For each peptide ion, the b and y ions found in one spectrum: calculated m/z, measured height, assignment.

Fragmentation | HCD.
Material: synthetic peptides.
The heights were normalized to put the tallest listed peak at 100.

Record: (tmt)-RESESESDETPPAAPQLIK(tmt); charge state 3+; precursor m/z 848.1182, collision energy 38
245.184	2	y2++
366.198	2	b4++
376.276	67	y1
386.271	5	b1
409.714	1	b5++
414.281	24	y5++
449.800	4	y6++
474.235	7	b6++
489.360	50	y2
515.314	3	b2
517.751	4	b7++
533.845	8	y8++
575.265	83	b8++
582.371	69	y9++
602.346	2	b3
602.444	48	y3
639.786	34	b9++
690.310	24	b10++
730.502	15	y4
731.389	4	b4
738.836	15	b11++
787.363	6	b12++
818.421	1	b5
822.881	11	b13++
827.555	100	y5
858.400	4	b14++
898.592	14	y6
947.463	5	b6
969.629	7	y7
970.955	1	b16++
1034.495	2	b7
1066.682	18	y8
1149.522	22	b8
1163.735	10	y9
1278.565	11	b9
1379.612	10	b10
1644.755	1	b13
1715.792	1	b14

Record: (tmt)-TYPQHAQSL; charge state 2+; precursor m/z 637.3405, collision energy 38
110.071	72	imm. H
132.102	4	y1
219.134	3	y2
331.218	10	b1
347.193	2	y3
428.729	53	b5++
464.248	30	b6++
494.281	40	b2
528.277	12	b7++
555.289	4	y5
571.793	3	b8++
591.334	3	b3
719.393	100	b4
780.400	2	y7
856.451	11	b5
927.489	4	b6

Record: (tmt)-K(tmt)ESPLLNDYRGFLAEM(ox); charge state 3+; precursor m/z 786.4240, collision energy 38
166.053	49	y1
294.218	15	b1++
295.096	6	y2
358.739	74	b2++
366.133	5	y3
402.255	78	b3++
450.781	16	b4++
507.323	96	b5++
563.865	37	b6++
587.428	14	b1
620.887	18	b7++
678.400	100	b8++
716.471	15	b2
759.932	9	b9++
803.503	12	b3
837.983	3	b10++
940.028	13	b12++
996.570	14	b13++
1002.471	8	y8
1013.640	7	b5
1032.088	9	b14++
1117.498	2	y9
1126.724	4	b6
1231.541	3	y10
1344.625	2	y11
1355.793	7	b8

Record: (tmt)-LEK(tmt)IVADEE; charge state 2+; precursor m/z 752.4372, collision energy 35
148.060	2	y1
343.254	11	b1
471.823	34	b4++
521.357	45	b5++
556.876	22	b6++
614.389	100	b7++
678.911	20	b8++
829.555	3	b3
942.639	3	b4
1032.578	4	y7
1041.707	1	b5
1161.620	2	y8

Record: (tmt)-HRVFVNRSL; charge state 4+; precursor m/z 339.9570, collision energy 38
110.071	4	imm. H
132.102	5	y1
175.115	6	b2+++
184.118	4	b1++
208.138	1	b3+++
219.134	2	y2
262.169	100	b2++
311.703	24	b3++
367.229	7	b1
375.235	14	y3
380.231	3	b7+++
385.237	24	b4++
434.771	3	b5++
489.278	27	y4
491.793	4	b6++
523.330	2	b2
588.346	2	y5
622.399	1	b3

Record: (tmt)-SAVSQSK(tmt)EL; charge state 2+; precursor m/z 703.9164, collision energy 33
317.202	29	b1
388.239	42	b2
487.308	53	b3
573.848	41	b7++
574.340	32	b4
618.402	14	y3
638.369	100	b8++
702.398	15	b5
705.434	24	y4
789.430	12	b6
833.493	13	y5
920.525	54	y6
1019.593	17	y7
1090.631	24	y8

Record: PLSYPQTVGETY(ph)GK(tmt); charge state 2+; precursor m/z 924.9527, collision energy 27
211.144	18	b2
298.176	31	b3
376.276	22	y1
433.297	10	y2
461.239	22	b4
676.327	12	y3
694.837	91	y10++
776.368	29	y11++
777.375	24	y4
886.467	22	b8
963.439	100	y6
1062.507	14	y7
1163.555	21	y8
1388.666	65	y10

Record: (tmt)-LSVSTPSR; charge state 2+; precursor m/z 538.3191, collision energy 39
175.119	100	y1
262.151	2	y2
343.254	59	b1
359.204	30	y3
430.286	49	b2
460.251	10	y4
547.283	23	y5
616.387	63	b4
646.352	16	y6
717.434	72	b5
733.384	77	y7
901.519	21	b7

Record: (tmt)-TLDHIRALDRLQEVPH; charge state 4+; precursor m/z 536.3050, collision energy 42
156.077	100	y1
253.130	41	y2
331.218	11	b1
348.698	11	b4++
405.240	2	b5++
444.302	9	b2
474.279	10	b10+++
483.290	5	b6++
511.974	5	b11+++
554.660	19	b12+++
559.329	94	b3
575.351	2	b8++
597.674	42	b13+++
630.697	4	b14+++
632.864	19	b9++
696.388	11	b4
723.912	2	y12++
767.457	3	b11++
809.472	5	b5
896.007	4	b13++